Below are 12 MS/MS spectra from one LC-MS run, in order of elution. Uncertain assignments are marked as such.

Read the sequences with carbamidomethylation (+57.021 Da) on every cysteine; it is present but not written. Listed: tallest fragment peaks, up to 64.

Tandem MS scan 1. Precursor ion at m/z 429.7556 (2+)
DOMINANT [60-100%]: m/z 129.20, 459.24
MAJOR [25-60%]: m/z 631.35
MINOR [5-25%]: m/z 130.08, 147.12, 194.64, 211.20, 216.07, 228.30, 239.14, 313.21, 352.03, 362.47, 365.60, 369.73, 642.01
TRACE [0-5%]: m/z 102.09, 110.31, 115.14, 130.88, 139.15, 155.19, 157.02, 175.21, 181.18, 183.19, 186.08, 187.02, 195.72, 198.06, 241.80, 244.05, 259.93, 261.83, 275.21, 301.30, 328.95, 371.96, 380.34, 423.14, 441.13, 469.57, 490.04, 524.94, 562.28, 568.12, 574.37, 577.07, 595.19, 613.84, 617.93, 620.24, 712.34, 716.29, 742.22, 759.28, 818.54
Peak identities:
  147.12 y1 +K
  275.21 y2 +K
  362.47 y3 +S
  459.24 y4 +P
  631.35 y6 +GD
  380.34 y7 2+ +K
  228.30 b2 +VK
  712.34 b7
  129.20 y1-H2O
  211.20 b2-NH3
Top hit: VKGDPSKK
Certainty: confident, 99%
Elemental formula: C37H67N11O12; Monoisotopic mass: 857.4971 Da; Intensity explained: 58%; Residues whose order the peaks leave open: G3-D4

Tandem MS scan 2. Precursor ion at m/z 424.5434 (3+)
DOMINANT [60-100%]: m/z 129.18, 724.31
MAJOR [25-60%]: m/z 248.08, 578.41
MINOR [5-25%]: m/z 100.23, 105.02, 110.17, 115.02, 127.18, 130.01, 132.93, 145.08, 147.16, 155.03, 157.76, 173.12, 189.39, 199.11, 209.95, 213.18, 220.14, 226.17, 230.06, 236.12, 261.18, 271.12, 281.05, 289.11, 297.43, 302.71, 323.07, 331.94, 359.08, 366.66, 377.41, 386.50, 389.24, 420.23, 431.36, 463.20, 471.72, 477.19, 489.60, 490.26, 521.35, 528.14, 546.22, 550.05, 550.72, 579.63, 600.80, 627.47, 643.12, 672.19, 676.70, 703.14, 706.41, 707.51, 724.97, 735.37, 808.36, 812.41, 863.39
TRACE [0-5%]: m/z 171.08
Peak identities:
  147.16 y1 +K
  261.18 y2 +N
  389.24 y3 +Q
  490.26 y4 +T
  627.47 y5 +H
  724.31 y6 +P
  600.80 y10 2+
  173.12 b2 +AT
  420.23 b4 +SC
  323.07 b6 2+ +KP
  129.18 y1-H2O
  706.41 y6-H2O
  155.03 b2-H2O
  145.08 a2
  110.17 immonium H
Top hit: ATSCKPHTQNK
Certainty: confident, 99%
Elemental formula: C51H86N18O18S; Monoisotopic mass: 1270.6088 Da; Intensity explained: 39%; Residues whose order the peaks leave open: S3-C4

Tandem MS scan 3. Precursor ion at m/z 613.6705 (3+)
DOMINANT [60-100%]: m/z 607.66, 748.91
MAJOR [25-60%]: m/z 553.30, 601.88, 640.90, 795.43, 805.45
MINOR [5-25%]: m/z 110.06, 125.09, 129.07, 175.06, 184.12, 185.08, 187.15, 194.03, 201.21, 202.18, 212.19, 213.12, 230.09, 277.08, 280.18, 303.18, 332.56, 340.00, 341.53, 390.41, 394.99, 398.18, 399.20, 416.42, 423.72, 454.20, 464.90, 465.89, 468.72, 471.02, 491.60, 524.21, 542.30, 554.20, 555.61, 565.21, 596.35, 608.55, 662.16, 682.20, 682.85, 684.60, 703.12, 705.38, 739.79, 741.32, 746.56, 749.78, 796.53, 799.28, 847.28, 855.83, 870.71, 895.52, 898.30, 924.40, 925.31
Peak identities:
  303.18 y2 +RK
  416.42 y3 +I
  553.30 y4 +H
  682.20 y5 +E
  795.43 y6 +L
  924.40 y7 +E
  640.90 y10 2+ +KEV
  705.38 y11 2+ +E
  748.91 y12 2+ +S
  805.45 y13 2+ +I
  855.83 y14 2+ +T
  230.09 b2 +QT
  129.07 y1-H2O
  398.18 y3-H2O or y6 2+
  607.66 parent-H2O 3+
  110.06 immonium H
  554.20 y4 13C
  796.53 y6 13C
  925.31 y7 13C
Top hit: QTISEKEVELEHIRK
Certainty: confident, 99%
Elemental formula: C79H135N23O27; Monoisotopic mass: 1837.9898 Da; Intensity explained: 47%; Residues whose order the peaks leave open: K6-V8, R14-K15

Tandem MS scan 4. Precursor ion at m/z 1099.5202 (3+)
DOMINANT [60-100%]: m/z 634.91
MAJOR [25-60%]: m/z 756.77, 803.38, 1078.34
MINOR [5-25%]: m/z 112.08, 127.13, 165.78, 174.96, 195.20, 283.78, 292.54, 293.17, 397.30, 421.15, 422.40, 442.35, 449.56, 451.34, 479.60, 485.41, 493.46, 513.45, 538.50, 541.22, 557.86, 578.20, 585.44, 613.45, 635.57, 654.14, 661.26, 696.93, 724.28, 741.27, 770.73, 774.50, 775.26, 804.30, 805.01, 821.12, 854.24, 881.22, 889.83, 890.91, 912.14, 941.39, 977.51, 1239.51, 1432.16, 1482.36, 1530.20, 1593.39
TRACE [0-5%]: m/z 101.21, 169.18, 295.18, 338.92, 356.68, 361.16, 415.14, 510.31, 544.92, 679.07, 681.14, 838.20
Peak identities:
  174.96 y1 +R
  292.54 y5 2+
  356.68 y6 2+ +Q
  421.15 y7 2+ +E
  485.41 y9 2+ +AG
  634.91 y12 2+ +NQG
  422.40 b7 2+
  510.31 y4-NH3
Top hit: RPQYSNPPVQGEVM[+15.9949]ENADNQGAGEQGRPVR
Certainty: fairly confident, 90%
Elemental formula: C135H214N46O49S; Monoisotopic mass: 3295.5388 Da; Intensity explained: 24%; Residues whose order the peaks leave open: R1-P7, P8-D18, N19-G21, A22-G23, G26-V29

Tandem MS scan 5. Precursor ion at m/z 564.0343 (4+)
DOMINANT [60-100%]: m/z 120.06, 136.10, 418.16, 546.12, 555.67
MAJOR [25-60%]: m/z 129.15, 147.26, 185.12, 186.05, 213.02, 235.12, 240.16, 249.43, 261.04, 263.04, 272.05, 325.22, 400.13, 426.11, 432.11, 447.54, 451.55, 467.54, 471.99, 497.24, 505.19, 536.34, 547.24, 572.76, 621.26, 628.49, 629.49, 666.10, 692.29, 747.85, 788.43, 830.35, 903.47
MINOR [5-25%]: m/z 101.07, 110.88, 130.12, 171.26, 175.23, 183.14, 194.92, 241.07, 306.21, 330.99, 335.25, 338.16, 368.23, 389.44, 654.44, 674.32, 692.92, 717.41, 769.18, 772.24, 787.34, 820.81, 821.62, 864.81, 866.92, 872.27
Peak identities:
  175.23 y1 +R
  418.16 y3 +NE
  546.12 y4 +K
  674.32 y5 +K
  787.34 y6 +I
  572.76 y9 2+ +ELD
  864.81 y14 2+
  263.04 b2 +FD
  426.11 b3 +Y
  555.67 b9 2+
  235.12 a2
  497.24 a4
  120.06 immonium F
  136.10 immonium Y
  547.24 y4 13C
Top hit: FDYVAQQEQELDIKKNER
Certainty: confident, 99%
Elemental formula: C98H153N27O34; Monoisotopic mass: 2252.1073 Da; Intensity explained: 34%; Residues whose order the peaks leave open: F1-D2, A5-Q9, E10-D12, N16-E17

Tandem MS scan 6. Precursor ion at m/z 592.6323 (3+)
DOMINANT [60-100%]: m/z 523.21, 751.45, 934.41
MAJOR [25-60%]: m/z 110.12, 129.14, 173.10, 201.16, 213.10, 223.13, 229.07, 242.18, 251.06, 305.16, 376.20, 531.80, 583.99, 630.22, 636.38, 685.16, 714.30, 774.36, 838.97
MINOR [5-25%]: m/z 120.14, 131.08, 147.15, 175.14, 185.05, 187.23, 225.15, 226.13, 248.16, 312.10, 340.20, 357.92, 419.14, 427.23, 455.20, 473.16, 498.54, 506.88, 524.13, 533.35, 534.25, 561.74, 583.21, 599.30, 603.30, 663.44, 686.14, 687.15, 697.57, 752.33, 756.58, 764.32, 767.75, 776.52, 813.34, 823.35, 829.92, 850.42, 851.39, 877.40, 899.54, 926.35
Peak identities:
  147.15 y1 +K
  248.16 y2 +T
  305.16 y3 +G
  376.20 y4 +A
  523.21 y5 +F
  636.38 y6 +L
  751.45 y7 +D
  850.42 y8 +V
  531.80 y10 2+ +PD
  242.18 b2 +LQ
  599.30 b5 +KDN
  714.30 b6 +D
  357.92 b6 2+
  926.35 b8 +PD
  129.14 y1-H2O
  225.15 b2-NH3
  561.74 b10-H2O 2+
  120.14 immonium F
  524.13 y5 13C
  752.33 y7 13C
  851.39 y8 13C
Top hit: LQKDNDPDVDLFAGTK
Certainty: confident, 99%
Elemental formula: C77H122N20O28; Monoisotopic mass: 1774.8737 Da; Intensity explained: 39%; Residues whose order the peaks leave open: L1-Q2, K3-N5, P7-D8

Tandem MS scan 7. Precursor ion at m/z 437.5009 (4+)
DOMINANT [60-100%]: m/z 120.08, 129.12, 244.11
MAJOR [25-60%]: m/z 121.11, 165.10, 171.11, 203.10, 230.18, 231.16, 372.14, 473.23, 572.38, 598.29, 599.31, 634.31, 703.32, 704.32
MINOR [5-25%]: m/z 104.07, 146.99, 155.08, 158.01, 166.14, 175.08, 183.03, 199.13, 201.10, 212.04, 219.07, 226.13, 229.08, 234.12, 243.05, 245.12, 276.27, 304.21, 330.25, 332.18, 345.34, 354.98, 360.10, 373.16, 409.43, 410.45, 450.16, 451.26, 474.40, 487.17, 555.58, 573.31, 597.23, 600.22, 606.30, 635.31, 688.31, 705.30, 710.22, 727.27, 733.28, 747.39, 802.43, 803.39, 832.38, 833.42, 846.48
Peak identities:
  146.99 y1 +K
  244.11 y2 +P
  372.14 y3 +K
  473.23 y4 +T
  572.38 y5 +V
  703.32 y6 +M
  802.43 y7 +V
  451.26 y8 2+ +V
  229.08 b2 +ID
  747.39 b6
  846.48 b7 +V
  688.31 b12 2+
  129.12 y1-H2O
  226.13 y2-H2O
  212.04 b2-NH3
  201.10 a2
  104.07 immonium M
  120.08 immonium F
  474.40 y4 13C
  704.32 y6 13C
Top hit: IDEKNFVVVMVTKPK
Certainty: confident, 99%
Elemental formula: C80H135N19O22S; Monoisotopic mass: 1745.9750 Da; Intensity explained: 41%; Residues whose order the peaks leave open: I1-D2, E3-F6

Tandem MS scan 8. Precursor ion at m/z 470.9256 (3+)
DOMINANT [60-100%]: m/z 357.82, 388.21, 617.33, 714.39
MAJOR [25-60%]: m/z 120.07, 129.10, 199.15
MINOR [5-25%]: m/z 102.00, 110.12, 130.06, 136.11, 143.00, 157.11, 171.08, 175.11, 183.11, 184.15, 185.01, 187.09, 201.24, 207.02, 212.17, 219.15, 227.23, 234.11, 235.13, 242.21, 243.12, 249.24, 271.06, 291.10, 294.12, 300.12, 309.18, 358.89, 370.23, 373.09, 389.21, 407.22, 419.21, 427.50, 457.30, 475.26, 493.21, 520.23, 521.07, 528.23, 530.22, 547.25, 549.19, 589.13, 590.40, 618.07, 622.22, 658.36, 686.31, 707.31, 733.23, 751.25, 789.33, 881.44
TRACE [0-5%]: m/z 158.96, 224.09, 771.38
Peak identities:
  234.11 y2 +SK
  291.10 y3 +G
  388.21 y4 +P
  475.26 y5 +S
  622.22 y6 +F
  751.25 y7 +E
  242.21 b2 +LK
  547.25 b5 +FAS
  789.33 b7 +LE
  129.10 y1-H2O
  370.23 y4-H2O
  457.30 y5-H2O
  224.09 b2-H2O
  530.22 b5-NH3
  771.38 b7-H2O
  120.07 immonium F
Top hit: LKFASLEFSPGSK
Certainty: leaning, 80%
Lower-ranked matches: IKFASLEFSPGSK (doubtful, 20%)

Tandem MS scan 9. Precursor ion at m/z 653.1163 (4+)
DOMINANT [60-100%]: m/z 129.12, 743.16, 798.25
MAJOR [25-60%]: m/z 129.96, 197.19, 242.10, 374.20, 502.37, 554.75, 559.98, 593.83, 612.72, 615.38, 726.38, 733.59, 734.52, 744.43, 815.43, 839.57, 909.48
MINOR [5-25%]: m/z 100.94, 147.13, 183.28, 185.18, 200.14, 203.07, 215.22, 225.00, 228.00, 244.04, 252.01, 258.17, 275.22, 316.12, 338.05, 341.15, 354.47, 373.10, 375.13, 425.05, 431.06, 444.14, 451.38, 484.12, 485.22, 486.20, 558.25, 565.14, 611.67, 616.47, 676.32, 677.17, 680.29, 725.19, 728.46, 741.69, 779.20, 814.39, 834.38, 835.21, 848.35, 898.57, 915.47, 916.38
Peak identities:
  147.13 y1 +K
  275.22 y2 +Q
  374.20 y3 +V
  502.37 y4 +Q
  615.38 y5 +L
  743.16 y6 +Q
  814.39 y7 +A
  915.47 y8 +T
  815.43 y14 2+
  242.10 b2 +KL
  373.10 b3 +M
  444.14 b4 +A
  733.59 b13 2+
  898.57 b16 2+ +QTT
  129.12 y1-H2O
  726.38 y6-NH3
Top hit: KLMALGPIRLEQDQTTAQLQVQK
Certainty: confident, 99%
Elemental formula: C113H197N33O35S; Monoisotopic mass: 2608.4371 Da; Intensity explained: 37%; Residues whose order the peaks leave open: K1-L2, L5-R9, L10-D13, Q14-T15

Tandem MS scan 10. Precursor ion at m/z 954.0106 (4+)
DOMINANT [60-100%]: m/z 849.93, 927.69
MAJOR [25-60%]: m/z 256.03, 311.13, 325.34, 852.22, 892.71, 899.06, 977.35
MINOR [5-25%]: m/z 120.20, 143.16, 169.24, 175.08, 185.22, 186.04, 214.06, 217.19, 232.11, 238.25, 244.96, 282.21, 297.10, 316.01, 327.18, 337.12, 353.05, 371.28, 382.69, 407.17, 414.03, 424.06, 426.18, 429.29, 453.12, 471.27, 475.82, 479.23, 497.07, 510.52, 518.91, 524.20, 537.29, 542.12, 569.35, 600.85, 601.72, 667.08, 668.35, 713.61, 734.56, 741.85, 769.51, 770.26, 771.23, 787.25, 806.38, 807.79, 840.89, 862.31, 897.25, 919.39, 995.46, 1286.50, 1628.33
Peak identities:
  175.08 y1 +R
  371.28 y3 +VP
  382.69 y7 2+
  713.61 y13 2+
  741.85 y14 2+ +G
  849.93 y17 2+ +SAG
  899.06 y18 2+ +V
  927.69 y19 2+ +G
  977.35 y20 2+ +V
  807.79 y25 3+
  892.71 y28 3+ +PAS
  471.27 b5
  542.12 b6 +A
  1628.33 y34-NH3 2+
  311.13 b3-H2O
  453.12 b5-H2O
  524.20 b6-H2O
  120.20 immonium F
Top hit: EQAAAAPFPSPAPASPAISVVGVSAGGHTLGRPPPAQVPR
Certainty: fairly confident, 90%
Elemental formula: C170H270N50O50; Monoisotopic mass: 3812.0122 Da; Intensity explained: 40%; Residues whose order the peaks leave open: E1-A5, P7-A12, P13-S15, P16-V20, S24-G26, H28-P33, P34-Q37, V38-P39

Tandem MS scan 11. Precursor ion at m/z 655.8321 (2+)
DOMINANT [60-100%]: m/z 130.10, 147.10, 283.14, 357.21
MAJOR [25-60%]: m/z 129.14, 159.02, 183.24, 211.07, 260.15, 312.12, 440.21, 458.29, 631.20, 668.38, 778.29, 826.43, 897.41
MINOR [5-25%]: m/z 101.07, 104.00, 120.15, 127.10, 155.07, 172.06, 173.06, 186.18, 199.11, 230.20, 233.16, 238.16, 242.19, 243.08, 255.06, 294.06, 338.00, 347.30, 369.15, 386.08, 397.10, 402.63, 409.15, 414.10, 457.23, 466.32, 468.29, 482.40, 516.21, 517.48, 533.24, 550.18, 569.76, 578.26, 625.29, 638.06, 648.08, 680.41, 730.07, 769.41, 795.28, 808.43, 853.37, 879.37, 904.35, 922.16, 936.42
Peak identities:
  147.10 y1 +K
  347.30 y3 +SL
  533.24 y4 +W
  680.41 y5 +F
  795.28 y6 +D
  516.21 b4
  631.20 b5 +D
  778.29 b6 +F
  129.14 y1-H2O
  242.19 y2-H2O
  936.42 a7
  260.15 y2 or a2
  120.15 immonium F
  159.02 immonium W
Top hit: MRLDDFWSLK
Certainty: confident, 99%
Elemental formula: C60H91N15O16S; Monoisotopic mass: 1309.6489 Da; Intensity explained: 29%; Residues whose order the peaks leave open: M1-D4, S8-L9

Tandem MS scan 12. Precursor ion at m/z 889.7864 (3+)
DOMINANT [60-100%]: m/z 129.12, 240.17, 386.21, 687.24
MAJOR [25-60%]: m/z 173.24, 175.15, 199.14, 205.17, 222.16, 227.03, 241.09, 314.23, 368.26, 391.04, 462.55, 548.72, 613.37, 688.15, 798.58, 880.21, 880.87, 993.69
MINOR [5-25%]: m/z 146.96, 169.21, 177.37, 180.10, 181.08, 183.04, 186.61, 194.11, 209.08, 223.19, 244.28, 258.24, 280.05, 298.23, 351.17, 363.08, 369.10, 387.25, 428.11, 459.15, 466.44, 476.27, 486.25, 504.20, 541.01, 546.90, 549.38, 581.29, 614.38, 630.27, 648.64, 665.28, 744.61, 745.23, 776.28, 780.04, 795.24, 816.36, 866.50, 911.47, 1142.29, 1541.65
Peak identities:
  175.15 y1 +R
  548.72 y9 2+
  687.24 y11 2+ +YI
  744.61 y12 2+ +D
  780.04 y13 2+ +A
  880.21 y15 2+ +SL
  630.27 y16 3+ +E
  258.24 b2 +EK
  386.21 b3 +Q
  391.04 b7 2+
  648.64 b12 2+
  314.23 y2-NH3
  240.17 b2-H2O
  368.26 b3-H2O
  665.28 b6-H2O
  387.25 b3 13C
Top hit: EKQPTVPESLADYITAAYVEMRR
Certainty: fairly confident, 90%
Elemental formula: C117H187N31O38S; Monoisotopic mass: 2666.3374 Da; Intensity explained: 39%; Residues whose order the peaks leave open: E1-K2, P4-P7, S9-L10, Y13-I14, T15-R22

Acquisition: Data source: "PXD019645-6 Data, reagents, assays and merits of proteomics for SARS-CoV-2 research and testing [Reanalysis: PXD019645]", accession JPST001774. The data also support Vero E6 genome annotation and spectral libraries for DIA and PRM assays of viral proteins. The peptides result from digestion with trypsin. Instrument = Orbitrap Fusion Lumos. MS2 resolution: low (0.5 m/z tolerance).